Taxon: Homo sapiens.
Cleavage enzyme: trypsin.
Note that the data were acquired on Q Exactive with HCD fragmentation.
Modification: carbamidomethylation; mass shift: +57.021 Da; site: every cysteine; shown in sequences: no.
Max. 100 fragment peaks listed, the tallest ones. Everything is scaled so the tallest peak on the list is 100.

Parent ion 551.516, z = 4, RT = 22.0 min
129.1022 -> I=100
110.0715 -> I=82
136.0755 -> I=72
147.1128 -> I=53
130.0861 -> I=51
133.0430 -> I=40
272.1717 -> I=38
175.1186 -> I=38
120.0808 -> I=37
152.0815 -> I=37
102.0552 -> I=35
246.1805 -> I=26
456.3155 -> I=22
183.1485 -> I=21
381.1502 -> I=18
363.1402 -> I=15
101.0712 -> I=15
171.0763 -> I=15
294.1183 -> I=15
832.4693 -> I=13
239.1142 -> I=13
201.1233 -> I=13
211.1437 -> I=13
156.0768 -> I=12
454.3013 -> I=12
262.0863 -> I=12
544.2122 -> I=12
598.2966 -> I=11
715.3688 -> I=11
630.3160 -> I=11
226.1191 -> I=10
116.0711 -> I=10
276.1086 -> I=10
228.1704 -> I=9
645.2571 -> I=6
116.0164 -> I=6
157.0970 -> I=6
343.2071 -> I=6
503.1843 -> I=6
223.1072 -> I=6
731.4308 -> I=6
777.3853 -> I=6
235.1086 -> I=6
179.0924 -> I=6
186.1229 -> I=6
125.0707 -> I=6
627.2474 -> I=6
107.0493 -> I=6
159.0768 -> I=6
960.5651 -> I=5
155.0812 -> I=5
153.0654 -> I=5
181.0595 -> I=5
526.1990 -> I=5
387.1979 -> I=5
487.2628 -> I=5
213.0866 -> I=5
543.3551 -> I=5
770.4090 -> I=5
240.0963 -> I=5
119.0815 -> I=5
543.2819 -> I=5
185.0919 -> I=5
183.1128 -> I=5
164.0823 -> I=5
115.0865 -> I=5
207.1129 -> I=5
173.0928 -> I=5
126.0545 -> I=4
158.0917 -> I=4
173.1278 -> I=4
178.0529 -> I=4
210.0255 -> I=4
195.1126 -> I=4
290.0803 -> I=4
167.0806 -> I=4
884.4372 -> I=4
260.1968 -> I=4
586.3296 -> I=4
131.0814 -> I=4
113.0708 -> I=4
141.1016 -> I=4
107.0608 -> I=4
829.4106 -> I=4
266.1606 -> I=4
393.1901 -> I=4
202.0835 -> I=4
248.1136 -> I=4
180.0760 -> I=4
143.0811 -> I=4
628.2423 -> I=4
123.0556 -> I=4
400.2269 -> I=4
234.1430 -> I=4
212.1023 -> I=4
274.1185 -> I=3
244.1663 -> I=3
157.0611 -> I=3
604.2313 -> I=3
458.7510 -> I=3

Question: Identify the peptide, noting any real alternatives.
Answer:
  (+42.01)-HNSYTCEATHKTSTSPIVK (confidence 90%)

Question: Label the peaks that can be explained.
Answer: [(147.1128, "y1"), (246.1805, "y2"), (456.3155, "y4"), (543.3551, "y5"), (731.4308, "y7"), (832.4693, "y8"), (960.5651, "y9"), (400.2269, "y11+++"), (180.0760, "b1"), (294.1183, "b2"), (381.1502, "b3"), (544.2122, "b4"), (645.2571, "b5"), (503.1843, "b8++"), (129.1022, "y1-H2O"), (130.0861, "y1-NH3"), (228.1704, "y2-H2O"), (276.1086, "b2-H2O"), (363.1402, "b3-H2O"), (526.1990, "b4-H2O"), (627.2474, "b5-H2O"), (628.2423, "b5-NH3"), (152.0815, "a1"), (102.0552, "E immonium"), (110.0715, "H immonium"), (133.0430, "C(cam) immonium"), (136.0755, "Y immonium")]

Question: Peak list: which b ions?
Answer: b1, b2, b3, b4, b5 and b8.

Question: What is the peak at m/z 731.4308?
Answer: Assignment for m/z 731.4308: y7, i.e. the last 7 residues (STSPIVK), charge 1+.